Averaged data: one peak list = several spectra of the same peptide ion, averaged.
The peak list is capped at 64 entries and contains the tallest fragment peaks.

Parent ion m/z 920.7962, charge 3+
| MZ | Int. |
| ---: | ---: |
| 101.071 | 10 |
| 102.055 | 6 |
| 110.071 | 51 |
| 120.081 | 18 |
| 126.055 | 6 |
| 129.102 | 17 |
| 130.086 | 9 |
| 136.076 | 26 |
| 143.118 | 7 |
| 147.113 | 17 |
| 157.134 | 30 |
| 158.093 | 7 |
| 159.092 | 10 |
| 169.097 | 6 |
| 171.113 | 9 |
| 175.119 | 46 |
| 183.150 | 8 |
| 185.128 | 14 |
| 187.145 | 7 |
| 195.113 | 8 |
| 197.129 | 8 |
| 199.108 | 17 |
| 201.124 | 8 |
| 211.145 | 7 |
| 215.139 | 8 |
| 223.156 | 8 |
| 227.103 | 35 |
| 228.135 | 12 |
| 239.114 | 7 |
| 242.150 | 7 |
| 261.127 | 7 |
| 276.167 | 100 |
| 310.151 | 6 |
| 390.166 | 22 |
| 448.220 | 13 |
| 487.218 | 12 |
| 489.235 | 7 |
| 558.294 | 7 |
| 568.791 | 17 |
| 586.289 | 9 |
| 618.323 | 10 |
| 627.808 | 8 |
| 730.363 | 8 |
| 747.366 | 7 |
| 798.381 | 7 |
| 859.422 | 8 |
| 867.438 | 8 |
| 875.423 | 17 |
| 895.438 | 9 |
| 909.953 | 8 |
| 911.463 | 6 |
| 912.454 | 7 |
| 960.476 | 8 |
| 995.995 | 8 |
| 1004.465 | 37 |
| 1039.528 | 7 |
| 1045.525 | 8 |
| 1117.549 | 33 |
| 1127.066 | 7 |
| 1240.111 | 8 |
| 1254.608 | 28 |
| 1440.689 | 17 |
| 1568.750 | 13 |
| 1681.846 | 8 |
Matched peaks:
* 175.119 = y1 +R
* 276.167 = y2 +T
* 618.323 = y5 +NID
* 747.366 = y6 +E
* 875.423 = y7 +Q
* 1004.465 = y8 +E
* 1117.549 = y9 +I
* 1254.608 = y10 +H
* 627.808 = y10 2+
* 1440.689 = y11 +W
* 1568.750 = y12 +Q
* 1681.846 = y13 +L
* 909.953 = y14 2+ +H
* 960.476 = y15 2+ +T
* 995.995 = y16 2+ +A
* 1045.525 = y17 2+ +V
* 1127.066 = y18 2+ +Y
* 1240.111 = y20 2+ +PE
* 859.422 = y21 3+ +P
* 185.128 = b2 +AL
* 158.093 = y1-NH3
* 157.134 = a2
* 143.118 = internal VA-CO
* 171.113 = internal VA
* 183.150 = internal LP-CO
* 195.113 = internal PP
* 199.108 = internal PE-CO
* 211.145 = internal LP
* 227.103 = internal PE
* 228.135 = internal NI
* 239.114 = internal TH
* 242.150 = internal LQ
* 310.151 = internal ATH
* 390.166 = internal PEY
* 487.218 = internal PPEY
* 489.235 = internal PEYV
* 586.289 = internal PPEYV
* 101.071 = Imm-Q
* 102.055 = Imm-E
* 110.071 = Imm-H
* 136.076 = Imm-Y
* 159.092 = Imm-W
Shortlist:
1) ALPPEYVATHLQWHIEQENIDTR (confident)
Mods: none; Calculated monoisotopic mass: 2759.3667 Da; Matched intensity: 77%; Bond coverage: 18 of 22; Species: Escherichia coli; Stretches of unproven order: A1-L2, P4-E5, N19-D21

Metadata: Taxon: Escherichia coli. Fragmented using HCD.